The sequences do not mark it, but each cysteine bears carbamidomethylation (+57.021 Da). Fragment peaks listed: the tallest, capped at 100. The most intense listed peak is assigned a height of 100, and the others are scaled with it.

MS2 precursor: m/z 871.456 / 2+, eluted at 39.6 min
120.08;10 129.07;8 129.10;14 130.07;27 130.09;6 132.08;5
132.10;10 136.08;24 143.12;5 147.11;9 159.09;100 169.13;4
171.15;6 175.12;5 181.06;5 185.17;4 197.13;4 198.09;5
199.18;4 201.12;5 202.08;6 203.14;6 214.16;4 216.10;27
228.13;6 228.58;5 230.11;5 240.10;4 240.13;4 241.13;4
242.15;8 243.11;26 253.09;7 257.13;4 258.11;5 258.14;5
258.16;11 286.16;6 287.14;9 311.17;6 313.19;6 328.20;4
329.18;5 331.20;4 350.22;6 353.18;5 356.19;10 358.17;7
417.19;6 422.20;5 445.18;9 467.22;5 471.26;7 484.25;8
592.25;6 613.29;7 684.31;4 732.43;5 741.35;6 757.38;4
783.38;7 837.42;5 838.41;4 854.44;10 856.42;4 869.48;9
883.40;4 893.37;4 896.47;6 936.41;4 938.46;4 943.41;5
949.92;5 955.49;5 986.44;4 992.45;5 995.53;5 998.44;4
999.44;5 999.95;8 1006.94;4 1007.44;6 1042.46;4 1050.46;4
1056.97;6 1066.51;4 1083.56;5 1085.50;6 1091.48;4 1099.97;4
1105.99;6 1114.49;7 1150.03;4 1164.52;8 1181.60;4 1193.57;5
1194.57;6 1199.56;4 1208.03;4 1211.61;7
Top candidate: GGQLQEQLTQQLSQAL
Conf.: very high, 99%
Modifications: none | Theoretical neutral mass: 1740.9006 Da | Intensity explained: 18% | Bonds covered: 12 of 15 | Measured neutral mass: 1740.897 Da
Annotation: 132.10 y_1; 203.14 y_2; 243.11 b_3; 313.19 y_3-H2O; 328.20 a_4; 331.20 y_3; 356.19 b_4; 467.22 b_5-NH3; 484.25 b_5; 613.29 b_6; 741.35 b_7; 837.42 b_8-NH3; 854.44 b_8; 938.46 b_9-NH3; 955.49 b_9; 1066.51 b_10-NH3; 1083.56 b_10; 1194.57 b_11-NH3; 1211.61 b_11

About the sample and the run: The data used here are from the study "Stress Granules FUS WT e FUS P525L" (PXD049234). The biological source of the sample is Homo sapiens. Recorded for this sample: material: stress granule immunoprecipitate; genotype: FUS P525L; treatment: anti-GFP pull-down (GFP-G3BP1); stress: sodium arsenite 0.5 mM. For digestion, trypsin was used. Which instrument and fragmentation? Orbitrap Exploris 480 and HCD.